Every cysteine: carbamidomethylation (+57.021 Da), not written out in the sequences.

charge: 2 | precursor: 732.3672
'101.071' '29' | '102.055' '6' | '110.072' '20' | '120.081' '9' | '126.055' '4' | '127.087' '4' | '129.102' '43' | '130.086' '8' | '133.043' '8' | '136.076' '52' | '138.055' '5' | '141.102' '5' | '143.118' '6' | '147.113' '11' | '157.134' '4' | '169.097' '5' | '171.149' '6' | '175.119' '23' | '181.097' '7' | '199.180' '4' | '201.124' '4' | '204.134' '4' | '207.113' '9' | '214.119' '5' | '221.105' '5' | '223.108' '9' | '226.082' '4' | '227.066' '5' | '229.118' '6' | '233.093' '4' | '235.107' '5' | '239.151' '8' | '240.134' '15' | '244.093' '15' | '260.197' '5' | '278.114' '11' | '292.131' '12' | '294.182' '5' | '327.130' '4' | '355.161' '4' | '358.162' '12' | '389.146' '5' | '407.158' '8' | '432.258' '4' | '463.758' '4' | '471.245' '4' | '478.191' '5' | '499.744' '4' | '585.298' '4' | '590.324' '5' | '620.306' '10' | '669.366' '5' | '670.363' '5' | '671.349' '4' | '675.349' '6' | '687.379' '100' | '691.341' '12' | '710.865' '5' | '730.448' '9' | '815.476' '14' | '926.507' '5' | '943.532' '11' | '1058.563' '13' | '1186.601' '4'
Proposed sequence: (+43.01)-AYQDQKPGTSGLR (0.99)
Elemental formula: C61H98N20O22; Theoretical neutral mass: 1462.7165 Da; Mass error: +2.3 ppm; Organism: Homo sapiens; Order taken from the database: G8-T9, S10-L12
Explained peaks:
y1	175.119
y4	432.258
y6	590.324
y7	687.379
y8	815.476
y9	943.532
y10	1058.563
y12²⁺	675.349
b2	278.114
y7-H2O	669.366
y9-NH3	926.507
y9-NH3²⁺	463.758
y11-NH3²⁺	585.298
b3-NH3	389.146
internal QD	244.093
internal YQ	292.131
internal YQD	407.158
imm Q	101.071
imm Y	136.076

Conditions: Origin (species): Homo sapiens. Conditions of this sample: material: exosomes. Acquired with HCD fragmentation.